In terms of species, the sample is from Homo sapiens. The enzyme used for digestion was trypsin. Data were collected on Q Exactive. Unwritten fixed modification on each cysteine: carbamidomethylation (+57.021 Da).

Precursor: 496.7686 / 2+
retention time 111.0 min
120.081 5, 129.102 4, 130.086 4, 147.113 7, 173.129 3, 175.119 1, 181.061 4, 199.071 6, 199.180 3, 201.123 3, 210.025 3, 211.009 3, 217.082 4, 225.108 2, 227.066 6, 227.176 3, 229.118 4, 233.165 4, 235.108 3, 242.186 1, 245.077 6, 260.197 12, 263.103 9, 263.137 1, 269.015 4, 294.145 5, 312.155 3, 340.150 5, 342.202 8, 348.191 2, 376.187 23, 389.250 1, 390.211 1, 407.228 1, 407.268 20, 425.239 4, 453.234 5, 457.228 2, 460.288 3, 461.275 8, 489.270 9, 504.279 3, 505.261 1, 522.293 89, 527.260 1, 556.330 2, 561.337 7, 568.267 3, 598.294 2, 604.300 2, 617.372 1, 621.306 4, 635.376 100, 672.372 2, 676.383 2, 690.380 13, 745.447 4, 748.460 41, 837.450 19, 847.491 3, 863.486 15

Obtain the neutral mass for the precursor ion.
Applying (m/z − 1.00728) × 2 yields 991.523 Da.

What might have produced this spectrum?
EN(deam)LLDFIK, almost certain

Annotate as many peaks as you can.
ion	m/z
imm(F)	120.081
y(1)-H2O	129.102
y(1)-NH3	130.086
y(1)	147.113
int LL-CO	199.180
int N(deam)L-CO	201.123
a(2)	217.082
b(2)-H2O	227.066
int LL	227.176
int N(deam)L	229.118
int DF-CO	235.108
y(2)-H2O	242.186
b(2)	245.077
y(2)	260.197
int DF	263.103
b(3)-H2O	340.150
int N(deam)LL	342.202
int LDF	376.187
y(3)	407.268
b(4)-H2O	453.234
int N(deam)LLD	457.228
int LLDF	489.270
y(4)-H2O	504.279
y(4)-NH3	505.261
y(4)	522.293
b(5)-H2O	568.267
y(5)	635.376
y(6)	748.460
y(7)	863.486

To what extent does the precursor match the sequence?
Calculation gives m/z 496.7686, hence an error of 0.0 ppm.

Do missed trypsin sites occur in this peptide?
None were missed.

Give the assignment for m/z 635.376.
m/z 635.376, ion y(5), the last 5 residues (LDFIK), charge 1+.